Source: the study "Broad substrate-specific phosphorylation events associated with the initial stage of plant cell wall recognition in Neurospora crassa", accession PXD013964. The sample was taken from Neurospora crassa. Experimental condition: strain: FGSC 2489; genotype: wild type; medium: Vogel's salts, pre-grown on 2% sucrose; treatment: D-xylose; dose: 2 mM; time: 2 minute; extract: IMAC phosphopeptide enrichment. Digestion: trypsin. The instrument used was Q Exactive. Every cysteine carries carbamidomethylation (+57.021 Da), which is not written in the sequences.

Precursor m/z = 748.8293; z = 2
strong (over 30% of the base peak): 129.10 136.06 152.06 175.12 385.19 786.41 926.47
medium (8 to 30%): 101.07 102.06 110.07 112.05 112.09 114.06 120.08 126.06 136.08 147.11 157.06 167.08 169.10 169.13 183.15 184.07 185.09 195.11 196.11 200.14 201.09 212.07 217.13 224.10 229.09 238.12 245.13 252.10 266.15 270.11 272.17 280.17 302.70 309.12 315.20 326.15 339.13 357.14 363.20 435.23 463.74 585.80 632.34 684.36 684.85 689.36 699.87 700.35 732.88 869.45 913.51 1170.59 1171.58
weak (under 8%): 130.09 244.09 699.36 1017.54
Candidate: NNPFGT[Phospho]PGPATSTR
Conf.: near certain
Alternatives: -
Modified residues: phosphorylation on T6
Chemical formula: C60H94N19O24P
Error: -1.1 ppm
Bonds covered: 7 of 13
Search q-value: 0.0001
Measured neutral mass: 1495.644 Da
Stretches of unproven order: F4-T6, P9-T11, S12-T13
Fragment assignments: imm. R-NH3 (112.09), imm. F (120.08), y1 (175.12), b2-NH3 (212.07), b2 (229.09), b3-NH3 (309.12), b3 (326.15), y3 (363.20), y9-H3PO4++ (435.23), y10-H3PO4++ (463.74), y12-H3PO4++ (585.80), y6 (632.34), y7 (689.36), y8 (786.41), y9-H3PO4 (869.45), y10-H3PO4 (926.47), y12-H3PO4 (1170.59)